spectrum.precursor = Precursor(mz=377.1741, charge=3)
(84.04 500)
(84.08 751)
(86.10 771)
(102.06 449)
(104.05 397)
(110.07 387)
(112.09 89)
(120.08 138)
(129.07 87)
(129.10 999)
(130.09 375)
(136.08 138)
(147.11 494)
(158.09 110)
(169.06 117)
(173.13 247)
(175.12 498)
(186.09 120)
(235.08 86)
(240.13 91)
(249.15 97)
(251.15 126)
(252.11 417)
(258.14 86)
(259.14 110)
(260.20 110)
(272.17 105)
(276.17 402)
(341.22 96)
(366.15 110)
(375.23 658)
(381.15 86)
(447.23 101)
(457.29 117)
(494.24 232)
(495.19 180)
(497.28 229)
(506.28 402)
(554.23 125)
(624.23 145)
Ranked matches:
1) NHNEEMVTR (prob. 99%)
Modified residues: none
Formula: C44H72N16O17S
Calculated monoisotopic mass: 1128.4982 Da
Error: +2.0 ppm
Bond coverage: 7 of 8
Residues the ladder does not order: N1-H2
Ion assignments: [(84.04, "E-H2O immonium"), (102.06, "E immonium"), (104.05, "M immonium"), (110.07, "H immonium"), (112.09, "R-NH3 immonium"), (158.09, "y1-NH3+"), (175.12, "y1+"), (235.08, "b2-NH3+"), (252.11, "b2+"), (259.14, "y2-NH3+"), (276.17, "y2+"), (366.15, "b3+"), (375.23, "y3+"), (381.15, "internal-HNE"), (495.19, "b4+"), (506.28, "y4+"), (624.23, "b5+")]

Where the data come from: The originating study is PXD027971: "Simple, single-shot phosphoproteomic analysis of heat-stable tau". Species in the dataset: Macaca mulatta and Rattus norvegicus. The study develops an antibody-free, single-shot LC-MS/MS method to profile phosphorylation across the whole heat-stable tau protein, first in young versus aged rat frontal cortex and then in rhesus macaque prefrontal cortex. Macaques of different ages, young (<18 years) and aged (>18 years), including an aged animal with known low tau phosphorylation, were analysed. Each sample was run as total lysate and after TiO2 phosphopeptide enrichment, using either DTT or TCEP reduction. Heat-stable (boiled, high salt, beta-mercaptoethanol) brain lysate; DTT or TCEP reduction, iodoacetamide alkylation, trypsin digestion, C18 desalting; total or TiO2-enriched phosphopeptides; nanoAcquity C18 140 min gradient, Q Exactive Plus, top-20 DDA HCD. Experimental condition: material: dorsolateral prefrontal cortex; time: 25.3 years of age; age group: aged; extract: heat-stable fraction, total lysate (unenriched). Protein cleavage by trypsin.